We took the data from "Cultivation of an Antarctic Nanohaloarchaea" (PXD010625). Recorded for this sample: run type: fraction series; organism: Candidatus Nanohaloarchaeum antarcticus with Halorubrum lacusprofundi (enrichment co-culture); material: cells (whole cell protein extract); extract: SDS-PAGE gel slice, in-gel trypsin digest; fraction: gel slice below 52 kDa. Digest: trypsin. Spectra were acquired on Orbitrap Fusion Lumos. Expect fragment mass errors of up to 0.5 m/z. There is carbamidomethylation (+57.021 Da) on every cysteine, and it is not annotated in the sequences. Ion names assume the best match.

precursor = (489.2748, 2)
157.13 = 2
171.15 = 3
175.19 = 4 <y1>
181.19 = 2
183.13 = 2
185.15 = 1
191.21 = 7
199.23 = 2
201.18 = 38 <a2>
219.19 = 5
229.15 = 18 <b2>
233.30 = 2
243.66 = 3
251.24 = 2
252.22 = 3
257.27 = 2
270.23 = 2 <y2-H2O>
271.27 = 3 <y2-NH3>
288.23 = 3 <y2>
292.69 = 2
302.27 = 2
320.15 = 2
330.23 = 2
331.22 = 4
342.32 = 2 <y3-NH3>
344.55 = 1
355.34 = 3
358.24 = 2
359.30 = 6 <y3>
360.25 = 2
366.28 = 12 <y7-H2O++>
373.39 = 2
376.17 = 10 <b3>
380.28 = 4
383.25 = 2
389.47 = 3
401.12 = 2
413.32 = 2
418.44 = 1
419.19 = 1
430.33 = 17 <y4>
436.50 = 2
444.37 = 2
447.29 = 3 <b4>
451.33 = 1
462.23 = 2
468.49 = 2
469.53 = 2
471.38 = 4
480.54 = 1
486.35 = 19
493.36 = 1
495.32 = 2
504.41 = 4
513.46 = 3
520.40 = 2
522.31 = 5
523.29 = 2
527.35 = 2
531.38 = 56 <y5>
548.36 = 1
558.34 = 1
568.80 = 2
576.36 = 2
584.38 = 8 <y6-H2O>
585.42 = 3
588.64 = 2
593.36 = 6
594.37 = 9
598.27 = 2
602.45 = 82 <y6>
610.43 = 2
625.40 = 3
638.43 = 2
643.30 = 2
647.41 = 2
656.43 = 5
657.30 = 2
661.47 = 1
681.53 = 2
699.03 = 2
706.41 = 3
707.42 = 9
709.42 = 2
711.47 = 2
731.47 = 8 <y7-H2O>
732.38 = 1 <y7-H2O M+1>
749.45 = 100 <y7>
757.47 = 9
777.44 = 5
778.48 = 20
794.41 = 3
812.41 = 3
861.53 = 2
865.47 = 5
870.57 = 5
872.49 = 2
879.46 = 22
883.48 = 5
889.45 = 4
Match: DLFATAALR
Confidence in the match: very high, 99%
Modified residues: none | Chemical formula: C44H72N12O13 | Backbone bonds with an ion: 7 of 8 | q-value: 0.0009